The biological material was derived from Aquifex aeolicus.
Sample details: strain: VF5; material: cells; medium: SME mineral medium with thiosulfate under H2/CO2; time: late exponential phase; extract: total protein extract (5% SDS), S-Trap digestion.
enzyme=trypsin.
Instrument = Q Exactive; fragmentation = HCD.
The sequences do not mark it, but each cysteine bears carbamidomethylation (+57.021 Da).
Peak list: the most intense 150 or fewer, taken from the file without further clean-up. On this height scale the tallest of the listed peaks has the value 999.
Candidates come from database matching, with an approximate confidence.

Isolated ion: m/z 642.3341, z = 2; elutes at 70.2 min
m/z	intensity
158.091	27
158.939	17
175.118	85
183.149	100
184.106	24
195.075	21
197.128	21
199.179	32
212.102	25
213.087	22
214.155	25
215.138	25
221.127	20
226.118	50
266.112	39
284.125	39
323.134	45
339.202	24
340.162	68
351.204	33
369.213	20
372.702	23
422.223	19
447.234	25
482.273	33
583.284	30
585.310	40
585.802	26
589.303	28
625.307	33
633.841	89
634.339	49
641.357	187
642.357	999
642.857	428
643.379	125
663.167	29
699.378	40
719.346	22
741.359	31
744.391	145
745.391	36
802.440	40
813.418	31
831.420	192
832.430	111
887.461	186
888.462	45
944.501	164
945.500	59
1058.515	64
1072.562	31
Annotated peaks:
175.118: y1 +R
744.391: y6
372.702: y6 2+
831.420: y7 +S
944.501: y8 +I
1072.562: y9 +Q
585.310: y10 2+ +P
212.102: b2 +NP
340.162: b3 +Q
158.091: y1-NH3
813.418: y7-H2O
195.075: b2-NH3
323.134: b3-NH3
184.106: a2
197.128: TI-H2O internal
215.138: TI internal
226.118: PQ internal
339.202: PQI internal
745.391: y6 13C
832.430: y7 13C
945.500: y8 13C
First choice: NPQISPETIER
Chance of being right: 0.99
Calculated mass: 1282.6517 Da | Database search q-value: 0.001 | From protein: Transporter (OppBC family) (oppB, O66777) | Organism: Aquifex aeolicus | Peptide ends: one end was not made by the enzyme